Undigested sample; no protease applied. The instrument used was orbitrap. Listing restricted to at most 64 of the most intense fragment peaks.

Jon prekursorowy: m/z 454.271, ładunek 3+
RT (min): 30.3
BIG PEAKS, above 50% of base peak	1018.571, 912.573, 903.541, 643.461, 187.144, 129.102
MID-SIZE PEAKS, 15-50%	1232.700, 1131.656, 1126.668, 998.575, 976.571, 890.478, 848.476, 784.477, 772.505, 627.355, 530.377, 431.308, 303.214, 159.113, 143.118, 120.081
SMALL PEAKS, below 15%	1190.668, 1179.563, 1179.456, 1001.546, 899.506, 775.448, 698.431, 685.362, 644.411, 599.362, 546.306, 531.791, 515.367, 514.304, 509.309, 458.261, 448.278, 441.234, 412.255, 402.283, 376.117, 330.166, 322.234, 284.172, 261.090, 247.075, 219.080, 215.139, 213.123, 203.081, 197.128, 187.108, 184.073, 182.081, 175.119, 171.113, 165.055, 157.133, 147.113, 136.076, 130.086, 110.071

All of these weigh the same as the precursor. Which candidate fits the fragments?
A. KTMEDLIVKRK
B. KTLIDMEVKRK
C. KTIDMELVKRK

It's C: KTIDMELVKRK.

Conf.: near certain, 99%
Annotation: y(1) = 147.11 | y(2) = 303.21 | y(3) = 431.31 | y(4) = 530.38 | y(5) = 643.46 | y(5)²⁺ = 322.23 | y(6) = 772.51 | y(7) = 903.54 | y(8) = 1018.57 | y(9) = 1131.66 | y(10) = 1232.70 | b(4) = 458.26 | y(1)-H2O = 129.10 | y(1)-NH3 = 130.09 | y(8)-NH3 = 1001.55 | b(2)-NH3 = 213.12 | b(4)-NH3 = 441.23 | internal-TID = 330.17 | internal-DME = 376.12